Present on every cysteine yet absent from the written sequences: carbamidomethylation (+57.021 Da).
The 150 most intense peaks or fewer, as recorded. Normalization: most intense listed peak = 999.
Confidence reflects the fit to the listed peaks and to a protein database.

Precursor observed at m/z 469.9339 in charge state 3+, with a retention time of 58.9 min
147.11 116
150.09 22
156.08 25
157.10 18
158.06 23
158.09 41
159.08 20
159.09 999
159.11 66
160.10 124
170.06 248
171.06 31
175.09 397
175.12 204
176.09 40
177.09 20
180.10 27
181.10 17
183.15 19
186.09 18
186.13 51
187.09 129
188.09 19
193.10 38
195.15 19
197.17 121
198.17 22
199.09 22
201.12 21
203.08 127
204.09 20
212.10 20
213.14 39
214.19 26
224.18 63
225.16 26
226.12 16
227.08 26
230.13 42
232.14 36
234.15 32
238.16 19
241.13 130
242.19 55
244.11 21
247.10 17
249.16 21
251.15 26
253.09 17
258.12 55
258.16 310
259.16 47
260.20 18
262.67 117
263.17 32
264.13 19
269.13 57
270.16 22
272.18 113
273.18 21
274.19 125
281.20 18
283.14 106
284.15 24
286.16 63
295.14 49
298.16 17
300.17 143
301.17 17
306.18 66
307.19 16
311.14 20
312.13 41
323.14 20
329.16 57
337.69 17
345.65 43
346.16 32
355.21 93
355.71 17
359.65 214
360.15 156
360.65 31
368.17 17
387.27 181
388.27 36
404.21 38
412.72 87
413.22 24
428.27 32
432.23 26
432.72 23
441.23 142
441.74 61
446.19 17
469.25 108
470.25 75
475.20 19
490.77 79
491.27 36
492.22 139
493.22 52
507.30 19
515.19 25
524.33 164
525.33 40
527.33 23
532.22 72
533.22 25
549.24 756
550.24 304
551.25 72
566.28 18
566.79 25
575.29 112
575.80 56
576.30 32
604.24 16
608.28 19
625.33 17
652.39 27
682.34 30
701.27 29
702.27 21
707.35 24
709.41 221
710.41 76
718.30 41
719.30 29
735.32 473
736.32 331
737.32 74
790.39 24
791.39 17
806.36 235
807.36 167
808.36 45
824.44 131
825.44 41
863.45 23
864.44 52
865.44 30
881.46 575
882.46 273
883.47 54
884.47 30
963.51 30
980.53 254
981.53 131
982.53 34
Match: KLWVGNGEHIVR
Probability correct: 99%
Molecular formula: C64H102N20O16
Calculated mass: 1406.7783 Da
Error: +1.1 ppm
Intensity explained: 38%
Source protein: Uncharacterized protein (A0A8R1WFA7)
Protein positions: 83-94
Species: Bombyx mori
Neutral mass: 1406.780 Da
Termini: one end was not made by the enzyme
Fragment assignments:
- y1-NH3, 158.09
- immonium W, 159.09
- immonium W+i, 160.10
- y1, 175.12
- a2, 214.19
- b2-H2O, 224.18
- b2-NH3, 225.16
- b2, 242.19
- y4²⁺, 262.67
- y4²⁺+i, 263.17
- y2, 274.19
- y3, 387.27
- y3+i, 388.27
- y7-NH3²⁺, 404.21
- y7²⁺, 412.72
- y7²⁺+i, 413.22
- b3, 428.27
- y8-H2O²⁺, 432.23
- y8-NH3²⁺, 432.72
- y8²⁺, 441.23
- y8²⁺+i, 441.74
- y9²⁺, 490.77
- y9²⁺+i, 491.27
- y4-NH3, 507.30
- y4, 524.33
- y4+i, 525.33
- b4, 527.33
- y10-NH3²⁺, 575.29
- y10-NH3²⁺+i, 575.80
- y10-NH3²⁺+2i, 576.30
- y7, 824.44
- y7+i, 825.44
- y8-H2O, 863.45
- y8-NH3, 864.44
- y8-NH3+i, 865.44
- y8, 881.46
- y8+i, 882.46
- y8+2i, 883.47
- y9-NH3, 963.51
- y9, 980.53
- y9+i, 981.53
- y9+2i, 982.53

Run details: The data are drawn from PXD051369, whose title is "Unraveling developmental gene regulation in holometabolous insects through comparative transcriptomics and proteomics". Sample species: Bombyx mori. Experimental condition: material: whole animal; time: egg, freshly laid (white); stage: egg. Digestion was done with trypsin. Acquisition: HCD on Orbitrap Exploris 480.